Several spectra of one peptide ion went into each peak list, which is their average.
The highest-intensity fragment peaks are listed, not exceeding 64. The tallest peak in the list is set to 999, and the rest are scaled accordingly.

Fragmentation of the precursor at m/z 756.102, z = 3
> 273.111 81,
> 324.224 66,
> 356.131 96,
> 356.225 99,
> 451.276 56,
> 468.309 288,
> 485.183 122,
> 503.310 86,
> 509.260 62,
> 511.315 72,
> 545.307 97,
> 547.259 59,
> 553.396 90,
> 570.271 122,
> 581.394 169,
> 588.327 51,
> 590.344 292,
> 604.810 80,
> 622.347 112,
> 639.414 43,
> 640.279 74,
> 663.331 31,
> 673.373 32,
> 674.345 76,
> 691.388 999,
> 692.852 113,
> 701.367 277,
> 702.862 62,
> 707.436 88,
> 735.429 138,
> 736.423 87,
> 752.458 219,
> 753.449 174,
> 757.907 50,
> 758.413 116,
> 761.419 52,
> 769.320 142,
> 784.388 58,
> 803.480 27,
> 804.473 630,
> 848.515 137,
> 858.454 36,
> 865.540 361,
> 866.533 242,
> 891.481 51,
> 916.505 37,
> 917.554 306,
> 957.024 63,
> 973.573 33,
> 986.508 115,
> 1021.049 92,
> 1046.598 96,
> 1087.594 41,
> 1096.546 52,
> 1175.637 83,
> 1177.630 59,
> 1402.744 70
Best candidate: LLQLIGNLPEEELLTSTLAAK (prob. 99%)
Modifications: none
Molecular formula: C102H176N24O33
Share of listed intensity explained: 68%
Backbone bonds with an ion: 11 of 20
Order taken from the database: L1-L4, G6-N7, P9-E10, T17-K21
Peaks accounted for:
* 468.309 = b4
* 485.183 = PEEE internal
* 503.310 = y5
* 553.396 = a5
* 581.394 = b5
* 588.327 = y11(2+)
* 590.344 = y6
* 673.373 = y7-18
* 691.388 = y7
* 692.852 = y13-17(2+)
* 701.367 = y13(2+)
* 735.429 = b7-17
* 736.423 = b7-17 iso1
* 752.458 = b7
* 753.449 = b7 iso1
* 757.907 = y14(2+)
* 804.473 = y8
* 848.515 = b8-17
* 865.540 = b8
* 866.533 = b8 iso1
* 891.481 = y17-17(2+)
* 917.554 = y9
* 1046.598 = y10
* 1175.637 = y11

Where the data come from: The analysed material came from Zea mays. Fragmentation mode: CID.